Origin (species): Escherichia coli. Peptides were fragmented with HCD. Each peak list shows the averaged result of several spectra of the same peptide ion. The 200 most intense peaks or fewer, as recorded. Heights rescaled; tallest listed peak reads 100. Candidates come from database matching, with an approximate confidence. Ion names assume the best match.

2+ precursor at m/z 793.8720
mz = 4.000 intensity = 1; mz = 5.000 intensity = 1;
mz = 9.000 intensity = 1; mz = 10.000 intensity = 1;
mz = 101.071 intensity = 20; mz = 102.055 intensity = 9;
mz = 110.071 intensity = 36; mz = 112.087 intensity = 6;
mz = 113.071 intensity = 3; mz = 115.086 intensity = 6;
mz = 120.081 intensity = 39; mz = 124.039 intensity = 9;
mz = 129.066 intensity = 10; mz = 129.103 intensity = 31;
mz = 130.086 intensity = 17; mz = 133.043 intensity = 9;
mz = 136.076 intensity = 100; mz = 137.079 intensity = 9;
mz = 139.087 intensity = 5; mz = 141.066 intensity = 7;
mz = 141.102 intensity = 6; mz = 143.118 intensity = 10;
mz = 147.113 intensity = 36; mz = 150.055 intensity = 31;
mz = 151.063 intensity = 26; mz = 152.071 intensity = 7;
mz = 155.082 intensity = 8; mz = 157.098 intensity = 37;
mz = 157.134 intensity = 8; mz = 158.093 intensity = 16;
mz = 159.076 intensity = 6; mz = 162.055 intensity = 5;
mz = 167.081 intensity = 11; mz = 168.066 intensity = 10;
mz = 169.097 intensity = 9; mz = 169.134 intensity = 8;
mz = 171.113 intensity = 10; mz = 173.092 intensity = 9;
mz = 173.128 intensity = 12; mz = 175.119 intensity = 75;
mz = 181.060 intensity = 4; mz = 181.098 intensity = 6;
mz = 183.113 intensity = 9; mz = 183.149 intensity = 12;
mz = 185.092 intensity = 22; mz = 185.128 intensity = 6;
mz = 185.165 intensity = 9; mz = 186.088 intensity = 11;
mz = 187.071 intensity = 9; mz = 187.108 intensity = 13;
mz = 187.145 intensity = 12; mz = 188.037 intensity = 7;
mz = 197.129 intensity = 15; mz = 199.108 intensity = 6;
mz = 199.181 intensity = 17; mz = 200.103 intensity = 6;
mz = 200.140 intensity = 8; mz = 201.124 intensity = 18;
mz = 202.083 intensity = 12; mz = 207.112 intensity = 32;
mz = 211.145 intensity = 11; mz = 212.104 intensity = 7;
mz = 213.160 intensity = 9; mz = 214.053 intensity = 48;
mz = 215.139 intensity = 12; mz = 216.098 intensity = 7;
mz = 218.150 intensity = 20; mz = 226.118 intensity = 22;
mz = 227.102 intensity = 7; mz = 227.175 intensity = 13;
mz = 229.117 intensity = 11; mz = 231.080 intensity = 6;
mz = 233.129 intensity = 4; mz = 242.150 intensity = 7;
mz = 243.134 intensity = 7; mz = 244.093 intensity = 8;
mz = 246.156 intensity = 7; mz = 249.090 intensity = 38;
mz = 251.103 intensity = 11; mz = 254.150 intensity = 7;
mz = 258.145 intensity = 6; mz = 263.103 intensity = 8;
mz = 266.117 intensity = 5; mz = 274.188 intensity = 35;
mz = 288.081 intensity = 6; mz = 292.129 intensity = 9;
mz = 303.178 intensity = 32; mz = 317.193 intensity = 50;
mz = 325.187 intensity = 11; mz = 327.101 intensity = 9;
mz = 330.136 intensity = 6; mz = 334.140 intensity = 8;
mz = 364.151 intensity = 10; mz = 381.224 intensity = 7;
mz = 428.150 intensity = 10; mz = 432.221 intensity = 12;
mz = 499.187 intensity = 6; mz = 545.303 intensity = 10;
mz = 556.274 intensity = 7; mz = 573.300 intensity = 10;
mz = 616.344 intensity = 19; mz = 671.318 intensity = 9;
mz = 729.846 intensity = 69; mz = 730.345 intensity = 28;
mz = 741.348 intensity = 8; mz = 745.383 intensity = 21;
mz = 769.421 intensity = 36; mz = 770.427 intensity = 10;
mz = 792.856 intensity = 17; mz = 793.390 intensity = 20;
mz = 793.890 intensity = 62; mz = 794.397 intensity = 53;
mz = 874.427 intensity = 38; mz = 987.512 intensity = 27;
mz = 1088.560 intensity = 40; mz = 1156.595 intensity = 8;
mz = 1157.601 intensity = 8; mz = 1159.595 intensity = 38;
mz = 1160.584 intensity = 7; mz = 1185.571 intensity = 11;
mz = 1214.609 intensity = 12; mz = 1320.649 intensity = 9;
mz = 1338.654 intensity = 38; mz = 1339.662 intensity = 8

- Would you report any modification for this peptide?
  Yes: oxidation on M2 and oxidation on Y3.

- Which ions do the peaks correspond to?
  y1: 175.119
y2: 246.156
y3: 317.193
y4: 432.221
y5: 545.303
y6: 616.344
y7: 745.383
y8: 874.427
y9: 987.512
y10: 1088.560
y11: 1159.595
y12: 1338.654
b2: 249.090
b3: 428.150
b4: 499.187
y1-NH3: 158.093
y12-H2O: 1320.649
b2-CH4SO: 185.092
b2-H2O: 231.080
b3-CH4SO: 364.151
Imm-E: 102.055
Imm-R-NH3: 112.087
Imm-Y: 136.076
Imm-Y isotope: 137.079
y11 isotope: 1160.584
y12 isotope: 1339.662

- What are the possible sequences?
  TM[Oxidation]Y[Oxidation]ATLEEAIDAAR - 99%

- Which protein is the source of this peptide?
  Acidic protein MsyB (msyB, P25738), residues 2 to 15.

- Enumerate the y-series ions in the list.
  y1, y2, y3, y4, y5, y6, y7, y8, y9, y10, y11 and y12.